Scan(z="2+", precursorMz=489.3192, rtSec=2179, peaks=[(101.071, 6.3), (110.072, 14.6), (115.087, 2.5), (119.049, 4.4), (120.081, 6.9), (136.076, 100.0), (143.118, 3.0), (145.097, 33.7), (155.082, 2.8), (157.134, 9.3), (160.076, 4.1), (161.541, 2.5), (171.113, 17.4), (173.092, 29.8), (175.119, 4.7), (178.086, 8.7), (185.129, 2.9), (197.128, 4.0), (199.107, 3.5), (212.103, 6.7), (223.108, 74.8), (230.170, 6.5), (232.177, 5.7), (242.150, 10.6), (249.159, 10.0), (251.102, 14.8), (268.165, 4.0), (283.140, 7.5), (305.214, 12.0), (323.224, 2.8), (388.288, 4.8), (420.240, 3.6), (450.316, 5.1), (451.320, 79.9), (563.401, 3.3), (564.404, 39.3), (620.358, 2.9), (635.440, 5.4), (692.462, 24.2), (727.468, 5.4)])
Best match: TAIGALK(+304.21) (prob. 0.99)
Chemical formula: C38[13C]7H81N9[15N]2O12 | Theoretical neutral mass: 976.6242 Da | Precursor mass error: -0.3 ppm | Bond coverage: 5 of 6 | From protein: 26S proteasome non-ATPase regulatory subunit 13 (PSMD13, Q9UNM6) | Stretches of unproven order: T1-A2
Ion assignments: y1 at 451.320, y2 at 564.404, a2 at 145.097, b2 at 173.092, y4 at 692.462, cleaved tag at 305.214, int. AIG at 242.150, y3 at 635.440, b3-H2O at 268.165, b2-H2O at 155.082

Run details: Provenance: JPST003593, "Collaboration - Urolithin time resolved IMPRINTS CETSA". This sample is of Homo sapiens origin. Time-resolved IMPRINTS-CETSA was used to profile changes in protein thermal stability and abundance in HEK293 cells treated with urolithin. Cells from three biological replicates treated with DMSO or urolithin for 30 min, 2 h, 6 h and 12 h were heated and multiplexed with TMT16 labels, and each multiplex was fractionated before LC-MS. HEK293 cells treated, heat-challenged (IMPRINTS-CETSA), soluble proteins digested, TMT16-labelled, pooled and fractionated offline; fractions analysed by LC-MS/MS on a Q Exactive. Digestion of the proteins employed trypsin. Mass spectrometer Q Exactive, fragmentation HCD.